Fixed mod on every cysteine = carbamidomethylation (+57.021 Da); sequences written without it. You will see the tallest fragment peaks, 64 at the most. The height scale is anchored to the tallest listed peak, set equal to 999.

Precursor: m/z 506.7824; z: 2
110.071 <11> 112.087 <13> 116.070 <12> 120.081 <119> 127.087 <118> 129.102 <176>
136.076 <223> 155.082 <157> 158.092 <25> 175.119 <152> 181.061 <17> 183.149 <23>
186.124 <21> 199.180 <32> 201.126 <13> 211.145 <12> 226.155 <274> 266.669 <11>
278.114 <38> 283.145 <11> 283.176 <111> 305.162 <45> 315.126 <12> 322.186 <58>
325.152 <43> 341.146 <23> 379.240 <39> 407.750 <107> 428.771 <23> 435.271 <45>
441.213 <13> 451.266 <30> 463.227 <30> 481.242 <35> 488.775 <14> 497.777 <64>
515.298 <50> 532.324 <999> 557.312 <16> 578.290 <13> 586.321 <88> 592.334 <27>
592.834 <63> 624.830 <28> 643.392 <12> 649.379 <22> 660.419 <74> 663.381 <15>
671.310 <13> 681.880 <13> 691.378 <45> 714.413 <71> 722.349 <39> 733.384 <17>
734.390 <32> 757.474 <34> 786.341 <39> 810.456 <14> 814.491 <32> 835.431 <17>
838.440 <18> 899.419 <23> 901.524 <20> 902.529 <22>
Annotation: imm R-NH3 112.087, imm F 120.081, GP-CO internal 127.087, GP internal 155.082, y1-NH3 158.092, y1 175.119, b2-H2O 181.061, PL-CO internal 183.149, PL internal 211.145, PK internal 226.155, y4++ 266.669, GPK internal 283.176, y2-NH3 305.162, y2 322.186, y6++ 379.240, y7++ 407.750, y3 435.271, y8++ 451.266, b5-H2O 463.227, b5 481.242, parent-H2O++ 497.777, y4-NH3 515.298, y4 532.324, b6 578.290, y5-NH3 643.392, y5 660.419, a7 663.381, b7 691.378, y6 757.474, a8 810.456, y7 814.491, b8 838.440, y8 901.524, y8 iso1 902.529
Rank 1: (pyro)-QSGPKPLFR
Assignment confidence: secure, 99%
Mods: cyclisation to pyroglutamate on the N-terminus | Monoisotopic mass: 1011.5502 Da | Source protein: B-lymphocyte antigen CD20 (MS4A1, P11836) | Location: 24-32 | Species: Homo sapiens

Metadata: Organism: Homo sapiens. Fragmented using HCD.